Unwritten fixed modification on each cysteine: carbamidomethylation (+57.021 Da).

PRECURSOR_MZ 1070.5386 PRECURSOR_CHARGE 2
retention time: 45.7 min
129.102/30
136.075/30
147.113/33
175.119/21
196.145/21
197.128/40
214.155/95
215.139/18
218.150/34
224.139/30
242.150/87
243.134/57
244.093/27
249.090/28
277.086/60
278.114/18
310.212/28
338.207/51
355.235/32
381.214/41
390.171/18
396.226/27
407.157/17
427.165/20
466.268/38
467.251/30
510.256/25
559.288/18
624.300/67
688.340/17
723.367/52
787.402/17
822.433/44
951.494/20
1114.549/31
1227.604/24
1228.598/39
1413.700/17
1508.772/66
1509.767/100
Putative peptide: QLIEM[Oxidation]PALNYQ[Deamidated]VVNEYAK
ID confidence: 95%
Alternative assignments: -
PTMs: oxidation on M5 and deamidation on Q11 | Precursor mass error: +3.2 ppm | Matched intensity: 82% | Cleavages seen: 13 of 17 | Measured neutral mass: 2139.063 Da
Fragment ions:
- 129.10: y1-H2O
- 136.08: imm Y
- 147.11: y1
- 214.16: a2
- 215.14: int(IE-CO)
- 218.15: y2
- 224.14: b2-H2O
- 242.15: b2
- 243.13: int(IE)
- 244.09: int(NE)
- 249.09: int(EM[Oxidation]-CO)
- 277.09: int(EM[Oxidation])
- 278.11: int(NY)
- 338.21: b3-NH3
- 355.24: b3
- 381.21: y3
- 390.17: int(IEM[Oxidation])
- 396.23: int(PALN)
- 407.16: int(NYQ[Deamidated])
- 466.27: b4-H2O
- 467.25: b4-NH3
- 510.26: y4
- 559.29: int(PALNY)
- 624.30: y5
- 723.37: y6
- 822.43: y7
- 951.49: y8
- 1114.55: y9
- 1228.60: y10
- 1509.77: y13

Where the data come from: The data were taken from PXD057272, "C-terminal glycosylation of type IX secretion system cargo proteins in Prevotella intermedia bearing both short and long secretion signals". Sample: Prevotella intermedia ATCC 25611 = DSM 20706. Recorded for this sample: strain: ATCC 25611; medium: brain-heart infusion and tryptic soy broth with hemin, vitamin K and cysteine; time: 24 h growth. Proteolysis: trypsin. The peptides were measured on Orbitrap Fusion Lumos.